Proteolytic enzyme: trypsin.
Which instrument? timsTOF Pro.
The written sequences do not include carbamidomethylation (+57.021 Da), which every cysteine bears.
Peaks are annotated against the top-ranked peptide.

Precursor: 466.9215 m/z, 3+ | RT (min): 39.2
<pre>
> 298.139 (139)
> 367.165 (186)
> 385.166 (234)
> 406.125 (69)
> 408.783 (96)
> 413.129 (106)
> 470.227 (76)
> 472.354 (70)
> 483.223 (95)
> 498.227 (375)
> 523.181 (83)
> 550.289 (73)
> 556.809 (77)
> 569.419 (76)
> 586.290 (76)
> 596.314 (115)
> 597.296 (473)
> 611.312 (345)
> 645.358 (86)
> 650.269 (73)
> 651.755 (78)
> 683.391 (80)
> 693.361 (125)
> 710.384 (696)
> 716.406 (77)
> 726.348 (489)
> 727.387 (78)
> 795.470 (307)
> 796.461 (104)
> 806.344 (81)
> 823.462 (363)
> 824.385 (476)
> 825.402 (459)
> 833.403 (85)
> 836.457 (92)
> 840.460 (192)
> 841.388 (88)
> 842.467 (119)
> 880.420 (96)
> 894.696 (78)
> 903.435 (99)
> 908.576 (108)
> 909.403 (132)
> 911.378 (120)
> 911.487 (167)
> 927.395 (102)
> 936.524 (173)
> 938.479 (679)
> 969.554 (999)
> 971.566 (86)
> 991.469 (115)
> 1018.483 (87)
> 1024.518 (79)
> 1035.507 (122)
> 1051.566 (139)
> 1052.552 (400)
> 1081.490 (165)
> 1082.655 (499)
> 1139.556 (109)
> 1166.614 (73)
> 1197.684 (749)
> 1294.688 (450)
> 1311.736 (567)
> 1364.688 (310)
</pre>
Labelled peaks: 969.554: y8 | 1197.684: y10 | 710.384: PREDVL internal | 1311.736: y11 | 1082.655: y9 | 597.296: PREDV internal | 1294.688: y11-NH3 | 498.227: PRED internal | 909.403: b8-H2O | 1139.556: b10 | 716.406: y6 | 472.354: y4
Leading candidate: SNDIPREDVLIK
Certainty: 95%
Chemical formula: C60H103N17O21 | Calculated mass: 1397.7514 Da | Precursor error: -6.3 ppm | Measured neutral mass: 1397.743 Da